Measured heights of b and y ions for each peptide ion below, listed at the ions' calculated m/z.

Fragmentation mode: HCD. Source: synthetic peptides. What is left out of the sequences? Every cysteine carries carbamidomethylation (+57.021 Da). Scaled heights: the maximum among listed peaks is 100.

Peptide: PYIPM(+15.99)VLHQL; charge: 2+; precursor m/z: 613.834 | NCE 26
peak(260.160, 3) (y(2));
peak(261.123, 93) (b(2));
peak(374.207, 37) (b(3));
peak(397.219, 8) (y(3));
peak(427.234, 9) (y(7)++);
peak(471.260, 1) (b(4));
peak(483.776, 7) (y(8)++);
peak(510.303, 3) (y(4));
peak(548.286, 8) (b(9)++);
peak(609.372, 2) (y(5));
peak(618.296, 1) (b(5));
peak(717.364, 2) (b(6));
peak(756.407, 2) (y(6));
peak(830.448, 2) (b(7));
peak(853.460, 100) (y(7));
peak(966.544, 17) (y(8));
peak(1129.607, 5) (y(9))

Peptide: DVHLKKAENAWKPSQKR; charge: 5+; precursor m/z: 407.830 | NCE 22
peak(175.119, 25) (y(1));
peak(215.103, 22) (b(2));
peak(303.214, 23) (y(2));
peak(308.182, 85) (y(5)++);
peak(310.515, 13) (y(7)+++);
peak(334.194, 28) (y(8)+++);
peak(345.858, 8) (b(9)+++);
peak(352.162, 35) (b(3));
peak(361.221, 19) (b(6)++);
peak(369.537, 25) (b(10)+++);
peak(372.230, 75) (y(6)++);
peak(431.272, 9) (y(3));
peak(431.563, 12) (b(11)+++);
peak(438.902, 36) (y(11)+++);
peak(461.261, 43) (b(8)++);
peak(465.269, 100) (y(7)++);
peak(474.261, 9) (b(12)+++);
peak(481.600, 39) (y(12)+++);
peak(500.788, 34) (y(8)++);
peak(518.283, 36) (b(9)++);
peak(524.299, 14) (y(13)+++);
peak(535.623, 12) (b(14)+++);
peak(553.801, 21) (b(10)++);
peak(557.809, 25) (y(9)++);
peak(561.993, 13) (y(14)+++);
peak(593.341, 8) (b(5));
peak(615.357, 63) (y(5));
peak(622.331, 8) (y(10)++);
peak(646.841, 10) (b(11)++)

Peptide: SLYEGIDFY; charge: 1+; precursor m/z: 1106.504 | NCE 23
peak(182.081, 1) (y(1));
peak(201.123, 3) (b(2));
peak(329.150, 9) (y(2));
peak(364.187, 11) (b(3));
peak(444.177, 7) (y(3));
peak(493.229, 24) (b(4));
peak(550.251, 55) (b(5));
peak(557.261, 6) (y(4));
peak(614.282, 25) (y(5));
peak(663.335, 89) (b(6));
peak(743.325, 46) (y(6));
peak(778.362, 91) (b(7));
peak(906.388, 46) (y(7));
peak(925.430, 100) (b(8));
peak(1019.472, 1) (y(8))

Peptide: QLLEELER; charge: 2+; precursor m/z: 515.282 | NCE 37
peak(175.119, 46) (y(1));
peak(242.150, 9) (b(2));
peak(304.162, 11) (y(2));
peak(355.234, 4) (b(3));
peak(394.711, 1) (y(6)++);
peak(417.246, 29) (y(3));
peak(484.277, 1) (b(4));
peak(546.288, 55) (y(4));
peak(675.331, 77) (y(5));
peak(788.415, 100) (y(6));
peak(901.499, 12) (y(7))

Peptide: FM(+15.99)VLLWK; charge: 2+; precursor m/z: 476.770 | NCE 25
peak(147.113, 22) (y(1));
peak(295.111, 41) (b(2));
peak(333.192, 25) (y(2));
peak(394.180, 18) (b(3));
peak(403.236, 7) (y(6)++);
peak(446.276, 16) (y(3));
peak(507.264, 10) (b(4));
peak(559.360, 27) (y(4));
peak(620.348, 8) (b(5));
peak(658.429, 100) (y(5));
peak(805.464, 29) (y(6));
peak(806.427, 10) (b(6))